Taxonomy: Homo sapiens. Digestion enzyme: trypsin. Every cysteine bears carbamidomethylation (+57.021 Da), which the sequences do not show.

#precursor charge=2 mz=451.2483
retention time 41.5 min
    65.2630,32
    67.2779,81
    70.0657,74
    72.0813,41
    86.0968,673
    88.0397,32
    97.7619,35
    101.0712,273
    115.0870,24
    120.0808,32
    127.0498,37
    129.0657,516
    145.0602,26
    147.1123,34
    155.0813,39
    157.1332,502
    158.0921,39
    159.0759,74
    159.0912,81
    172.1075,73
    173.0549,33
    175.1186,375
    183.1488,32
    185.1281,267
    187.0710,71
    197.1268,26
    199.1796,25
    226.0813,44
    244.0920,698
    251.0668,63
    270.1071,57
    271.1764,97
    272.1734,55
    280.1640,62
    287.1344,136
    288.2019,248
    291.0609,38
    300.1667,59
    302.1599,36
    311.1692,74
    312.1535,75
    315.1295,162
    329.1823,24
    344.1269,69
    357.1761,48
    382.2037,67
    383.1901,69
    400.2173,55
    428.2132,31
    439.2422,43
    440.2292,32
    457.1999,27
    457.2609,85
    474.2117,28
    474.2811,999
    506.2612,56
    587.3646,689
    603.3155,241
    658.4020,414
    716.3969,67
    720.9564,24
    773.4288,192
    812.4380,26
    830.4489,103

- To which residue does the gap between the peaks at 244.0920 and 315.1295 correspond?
  The spacing of 71.0375 matches alanine (A), whose residue mass is 71.0371.

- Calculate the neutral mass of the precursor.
  M = (m/z − 1.00728) × 2 = 900.482 Da.

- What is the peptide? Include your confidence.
  AGDALWLR (prob. 0.99)

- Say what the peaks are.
  y3 = 474.2811; b3 = 244.0920; y4 = 587.3646; immonium L/I = 86.0968; b2 = 129.0657; internal-AL-CO = 157.1332; y5 = 658.4020; y1 = 175.1186; a2 = 101.0712; internal-AL = 185.1281; y2 = 288.2019; y6 = 773.4288; b4 = 315.1295; a4 = 287.1344; y7 = 830.4489; y2-NH3 = 271.1764; immonium W = 159.0912; internal-DA-CO = 159.0759; internal-DA = 187.0710; a5 = 400.2173; internal-GDAL = 357.1761; b3-H2O = 226.0813; y1-NH3 = 158.0921; internal-GD = 173.0549; immonium D = 88.0397; b5 = 428.2132; internal-GD-CO = 145.0602; y7-H2O = 812.4380

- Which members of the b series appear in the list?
  b2, b3, b4 and b5.

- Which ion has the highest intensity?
  Ion: y3. m/z: 474.2811. Corresponds to the last 3 residues (WLR), charge 1+.